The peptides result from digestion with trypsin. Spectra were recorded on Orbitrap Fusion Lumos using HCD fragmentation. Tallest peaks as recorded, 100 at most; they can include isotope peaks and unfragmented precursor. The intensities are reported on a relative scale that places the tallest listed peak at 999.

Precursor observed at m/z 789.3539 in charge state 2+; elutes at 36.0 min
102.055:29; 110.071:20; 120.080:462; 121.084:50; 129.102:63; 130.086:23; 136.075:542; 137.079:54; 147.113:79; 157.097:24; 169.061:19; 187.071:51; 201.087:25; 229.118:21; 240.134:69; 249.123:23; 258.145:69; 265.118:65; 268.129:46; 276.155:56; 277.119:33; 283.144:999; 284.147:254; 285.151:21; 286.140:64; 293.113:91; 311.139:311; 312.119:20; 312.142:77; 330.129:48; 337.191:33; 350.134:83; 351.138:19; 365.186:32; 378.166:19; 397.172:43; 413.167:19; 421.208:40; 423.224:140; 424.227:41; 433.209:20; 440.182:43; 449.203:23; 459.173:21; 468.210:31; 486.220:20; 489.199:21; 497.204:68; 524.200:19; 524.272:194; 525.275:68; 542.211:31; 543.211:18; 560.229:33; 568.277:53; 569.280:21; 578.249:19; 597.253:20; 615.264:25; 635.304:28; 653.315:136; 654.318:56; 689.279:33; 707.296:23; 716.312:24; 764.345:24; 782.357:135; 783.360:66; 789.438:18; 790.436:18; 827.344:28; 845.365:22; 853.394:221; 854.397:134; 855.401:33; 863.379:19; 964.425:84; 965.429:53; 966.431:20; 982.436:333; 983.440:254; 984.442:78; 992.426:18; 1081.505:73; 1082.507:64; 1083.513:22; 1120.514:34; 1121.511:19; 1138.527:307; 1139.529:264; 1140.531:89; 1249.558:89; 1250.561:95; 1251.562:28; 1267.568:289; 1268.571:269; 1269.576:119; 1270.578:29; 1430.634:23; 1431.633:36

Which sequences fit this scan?
FYEGVEAEETFEK (prob. 99%)

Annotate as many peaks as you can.
mz,ion
102.06,E immonium
120.08,F immonium
121.08,F immonium iso1
129.10,y1-H2O
130.09,y1-NH3
136.08,Y immonium
137.08,Y immonium iso1
147.11,y1
157.10,internal-GV
169.06,internal-EG-H2O
187.07,internal-EG
201.09,internal-EA
229.12,internal-VE
249.12,internal-TF
258.15,y2-H2O
265.12,internal-YE-CO
268.13,internal-EGV-H2O
276.16,y2
277.12,internal-FE
283.14,a2
284.15,a2 iso1
285.15,a2 iso2
286.14,internal-EGV
293.11,internal-YE
311.14,b2
312.12,internal-EAE-H2O
312.14,b2 iso1
330.13,internal-EAE
350.13,internal-YEG
351.14,internal-YEG iso1
378.17,internal-ETF
423.22,y3
424.23,y3 iso1
440.18,b3
449.20,internal-YEGV
459.17,internal-EAEE
497.20,b4
524.27,y4
525.28,y4 iso1
635.30,y5-H2O
653.32,y5
654.32,y5 iso1
764.35,y6-H2O
782.36,y6
783.36,y6 iso1
853.39,y7
854.40,y7 iso1
855.40,y7 iso2
964.43,y8-H2O
965.43,y8-H2O iso1
966.43,y8-H2O iso2
982.44,y8
983.44,y8 iso1
984.44,y8 iso2
1081.51,y9
1082.51,y9 iso1
1083.51,y9 iso2
1120.51,y10-H2O
1121.51,y10-H2O iso1
1138.53,y10
1139.53,y10 iso1
1140.53,y10 iso2
1249.56,y11-H2O
1250.56,y11-H2O iso1
1251.56,y11-H2O iso2
1267.57,y11
1268.57,y11 iso1
1269.58,y11 iso2
1270.58,y11 iso3
1430.63,y12
1431.63,y12 iso1

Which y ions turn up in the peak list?
y1, y2, y3, y4, y5, y6, y7, y8, y9, y10, y11 and y12.

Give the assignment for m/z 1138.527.
Peak m/z 1138.527 -> y10: the last 10 residues (GVEAEETFEK), charge 1+.

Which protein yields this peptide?
Uncharacterized protein (CLI71_01430, A0A2A6EHQ6), residues 96 to 108 (not unique: other genes encoding it, 10).

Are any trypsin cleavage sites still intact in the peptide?
Missed cleavages: none.